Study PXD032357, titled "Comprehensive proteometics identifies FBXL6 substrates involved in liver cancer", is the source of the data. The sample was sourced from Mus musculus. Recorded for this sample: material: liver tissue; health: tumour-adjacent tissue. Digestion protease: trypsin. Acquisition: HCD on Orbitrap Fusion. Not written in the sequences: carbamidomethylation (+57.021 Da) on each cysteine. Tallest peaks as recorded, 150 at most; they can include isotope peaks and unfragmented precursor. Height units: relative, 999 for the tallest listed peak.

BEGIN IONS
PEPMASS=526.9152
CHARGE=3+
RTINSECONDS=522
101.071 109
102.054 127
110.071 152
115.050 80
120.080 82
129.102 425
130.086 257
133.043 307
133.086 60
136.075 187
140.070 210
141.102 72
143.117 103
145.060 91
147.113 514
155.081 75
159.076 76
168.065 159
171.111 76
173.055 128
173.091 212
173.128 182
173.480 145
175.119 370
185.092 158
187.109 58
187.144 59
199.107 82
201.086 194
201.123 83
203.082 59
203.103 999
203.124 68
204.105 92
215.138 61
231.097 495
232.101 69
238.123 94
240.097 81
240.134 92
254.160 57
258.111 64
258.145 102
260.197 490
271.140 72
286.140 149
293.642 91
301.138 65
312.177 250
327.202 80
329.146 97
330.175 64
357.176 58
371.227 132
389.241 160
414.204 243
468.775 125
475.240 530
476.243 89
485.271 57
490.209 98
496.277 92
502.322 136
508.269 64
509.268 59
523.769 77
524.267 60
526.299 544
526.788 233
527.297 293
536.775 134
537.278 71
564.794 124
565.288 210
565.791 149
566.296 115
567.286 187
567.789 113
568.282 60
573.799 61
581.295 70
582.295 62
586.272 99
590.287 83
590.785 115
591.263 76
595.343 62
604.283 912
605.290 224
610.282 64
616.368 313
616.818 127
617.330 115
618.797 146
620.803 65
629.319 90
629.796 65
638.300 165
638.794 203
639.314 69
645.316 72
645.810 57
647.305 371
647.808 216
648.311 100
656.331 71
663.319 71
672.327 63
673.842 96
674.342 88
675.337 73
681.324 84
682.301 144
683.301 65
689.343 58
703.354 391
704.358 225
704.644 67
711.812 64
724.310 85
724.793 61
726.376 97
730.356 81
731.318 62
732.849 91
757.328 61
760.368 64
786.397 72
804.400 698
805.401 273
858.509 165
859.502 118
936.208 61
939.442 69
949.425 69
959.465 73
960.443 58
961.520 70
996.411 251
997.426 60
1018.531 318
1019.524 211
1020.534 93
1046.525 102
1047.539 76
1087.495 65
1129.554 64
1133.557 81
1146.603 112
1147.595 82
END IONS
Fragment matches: 604.283 = y4, 804.400 = y6, 475.240 = y3, 703.354 = y5, 647.305 = y9^2, 175.119 = y1, 133.043 = C(cam) immonium, 805.401 = y6 M+1, 312.177 = y2, 704.358 = y5 M+1, 605.290 = y4 M+1, 647.808 = y9^2 M+1, 638.794 = y9-NH3^2, 567.286 = y8^2, 136.075 = Y immonium, 638.300 = y9-H2O^2, 110.071 = H immonium, 286.140 = b3, 173.055 = b2, 102.054 = E immonium, 567.789 = y8^2 M+1, 1046.525 = y7, 258.145 = a3, 648.311 = y9^2 M+2, 586.272 = y4-H2O, 490.209 = CSK[GG] internal, 238.123 = y3^2, 293.642 = y4-H2O^2, 145.060 = a2, 476.243 = y3 M+1, 1133.557 = y8, 523.769 = y7^2, 786.397 = y6-H2O, 757.328 = b6-H2O, 524.267 = y7^2 M+1
Match: DGLCSK[GG]TVEYHR
Probability: 99%
Modified residues: a diglycine remnant of ubiquitin on K6 | Elemental formula: C65H103N21O23S | Monoisotopic mass: 1577.7256 Da | Mass error: -1.2 ppm | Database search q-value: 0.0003 | Precursor neutral mass: 1577.724 Da | Residues whose order the peaks leave open: D1-G2